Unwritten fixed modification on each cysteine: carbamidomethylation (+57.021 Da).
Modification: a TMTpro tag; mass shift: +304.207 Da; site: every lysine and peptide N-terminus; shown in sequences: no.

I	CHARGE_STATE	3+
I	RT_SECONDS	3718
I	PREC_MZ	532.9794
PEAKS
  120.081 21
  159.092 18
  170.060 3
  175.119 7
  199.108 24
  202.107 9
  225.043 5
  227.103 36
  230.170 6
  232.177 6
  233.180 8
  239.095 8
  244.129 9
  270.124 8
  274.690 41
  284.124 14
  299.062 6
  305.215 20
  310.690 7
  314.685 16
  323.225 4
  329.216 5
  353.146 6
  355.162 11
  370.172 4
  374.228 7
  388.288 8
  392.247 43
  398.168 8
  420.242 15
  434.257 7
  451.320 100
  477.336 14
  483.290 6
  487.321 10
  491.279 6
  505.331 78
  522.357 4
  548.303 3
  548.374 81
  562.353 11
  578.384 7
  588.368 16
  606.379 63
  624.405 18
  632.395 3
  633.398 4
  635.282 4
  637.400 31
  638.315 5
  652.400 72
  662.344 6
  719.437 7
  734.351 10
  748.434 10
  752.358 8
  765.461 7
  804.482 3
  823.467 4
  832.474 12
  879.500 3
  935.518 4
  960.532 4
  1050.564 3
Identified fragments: y1 = 451.320; y2 = 548.374; b2 = 505.331; b3 = 652.400; b1 = 392.247; y2 2+ = 274.690; internal PE = 227.103; internal PE-CO = 199.108; imm(F) = 120.081; whole tag = 305.215; a3 = 624.405; internal PEG = 284.124; a2 = 477.336; b2-H2O = 487.321; internal PEGN = 398.168; y4 = 719.437; b6 = 935.518
ID: SLFPEGNPK
Estimated confidence: 99%
Calculated mass: 1595.9168 Da; Error: -0.3 ppm; Matched intensity: 59%; Cleavages seen: 7 of 8; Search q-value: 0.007; Taxon: Mus musculus; Precursor neutral mass: 1595.916 Da

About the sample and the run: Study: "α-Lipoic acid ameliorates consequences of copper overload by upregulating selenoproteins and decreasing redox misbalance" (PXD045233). The biological source of the sample is Mus musculus. Cells lysed in RIPA buffer; proteins reduced, alkylated, TCA/acetone precipitated and digested; TMTpro labelling without fractionation; Orbitrap Fusion Lumos / Exploris 480 LC-MS/MS. Conditions of this sample: strain: 3T3-L1; material: preadipocytes; method: TMTpro labelling, no fractionation. Proteins were subjected to digestion with trypsin. Ion dissociation was performed by HCD.